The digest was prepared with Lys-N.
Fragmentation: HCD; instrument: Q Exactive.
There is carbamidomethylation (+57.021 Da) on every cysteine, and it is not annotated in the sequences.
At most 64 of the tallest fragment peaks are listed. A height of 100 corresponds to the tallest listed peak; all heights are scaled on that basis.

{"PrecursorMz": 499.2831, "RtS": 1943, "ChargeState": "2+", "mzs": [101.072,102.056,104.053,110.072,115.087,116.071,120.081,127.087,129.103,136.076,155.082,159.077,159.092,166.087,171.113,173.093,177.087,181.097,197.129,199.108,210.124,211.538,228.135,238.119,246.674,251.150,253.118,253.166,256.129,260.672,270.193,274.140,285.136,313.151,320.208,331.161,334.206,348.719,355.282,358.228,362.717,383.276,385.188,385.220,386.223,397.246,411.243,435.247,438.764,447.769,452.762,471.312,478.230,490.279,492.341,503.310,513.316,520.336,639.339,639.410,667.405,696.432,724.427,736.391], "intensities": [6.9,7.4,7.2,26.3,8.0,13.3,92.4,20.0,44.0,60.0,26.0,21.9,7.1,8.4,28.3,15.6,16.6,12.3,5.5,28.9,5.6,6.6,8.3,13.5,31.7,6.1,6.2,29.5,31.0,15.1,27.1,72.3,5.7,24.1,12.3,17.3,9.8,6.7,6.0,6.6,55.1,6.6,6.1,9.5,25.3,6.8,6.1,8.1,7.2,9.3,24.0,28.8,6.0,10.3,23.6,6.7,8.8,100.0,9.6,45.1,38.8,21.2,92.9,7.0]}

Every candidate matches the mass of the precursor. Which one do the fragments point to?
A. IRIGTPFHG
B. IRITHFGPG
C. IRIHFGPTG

C

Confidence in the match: very strong
Peak identities: 110.072 [immonium H], 120.081 [immonium F], 127.087 [internal-GP-CO], 155.082 [internal-GP], 159.077 [y2-H2O], 171.113 [internal-PT-CO], 177.087 [y2], 181.097 [internal-PT-H2O], 199.108 [internal-PT], 251.150 [internal-IH], 253.166 [b2-NH3], 256.129 [y3-H2O], 260.672 [b4 2+], 270.193 [b2], 274.140 [y3], 285.136 [internal-HF], 313.151 [y4-H2O], 331.161 [y4], 334.206 [b5 2+], 355.282 [a3], 362.717 [b6 2+], 383.276 [b3], 411.243 [b7 2+], 452.762 [b8-H2O 2+], 478.230 [y5], 490.279 [p-H2O 2+], 492.341 [a4], 503.310 [b4-NH3], 520.336 [b4], 639.410 [a5], 667.405 [b5], 696.432 [a6], 724.427 [b6]